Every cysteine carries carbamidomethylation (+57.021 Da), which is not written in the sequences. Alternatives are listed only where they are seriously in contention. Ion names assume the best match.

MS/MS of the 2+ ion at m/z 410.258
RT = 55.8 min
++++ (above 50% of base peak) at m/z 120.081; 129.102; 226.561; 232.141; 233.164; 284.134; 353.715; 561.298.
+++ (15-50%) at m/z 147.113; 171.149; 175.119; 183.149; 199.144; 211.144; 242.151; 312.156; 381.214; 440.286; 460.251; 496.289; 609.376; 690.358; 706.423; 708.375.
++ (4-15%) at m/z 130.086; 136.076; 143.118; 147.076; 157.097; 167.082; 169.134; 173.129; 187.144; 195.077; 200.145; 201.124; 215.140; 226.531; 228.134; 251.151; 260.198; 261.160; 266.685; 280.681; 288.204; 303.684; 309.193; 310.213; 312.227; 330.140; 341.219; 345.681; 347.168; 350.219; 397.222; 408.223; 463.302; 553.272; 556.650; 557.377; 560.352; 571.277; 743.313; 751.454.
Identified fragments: 147.076 is y2; 284.134 is y3; 397.222 is y4; 496.289 is y5; 609.376 is y6; 706.423 is y7; 353.715 is y7++; 211.144 is b2; 183.149 is a2; 310.213 is internal PLV; 350.219 is internal VLH; 463.302 is internal LVLH; 560.352 is internal PLVLH
Possible peptides:
- IPLVLHGA - 0.99
Monoisotopic mass: 818.5014 Da; Protein match: Fructose-1,6-bisphosphate aldolase, class II (fba, A0ABX5QPG2); Protein positions: 209-216; Specificity: one end was not made by the enzyme; Residues the ladder does not order: G7-A8

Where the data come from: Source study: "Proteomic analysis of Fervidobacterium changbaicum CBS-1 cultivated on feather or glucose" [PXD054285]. The sample analysed here came from Fervidobacterium changbaicum. The sample: strain: CBS-1; genome: CP026721. The protease here was trypsin. Analysis was carried out on Orbitrap Exploris 480.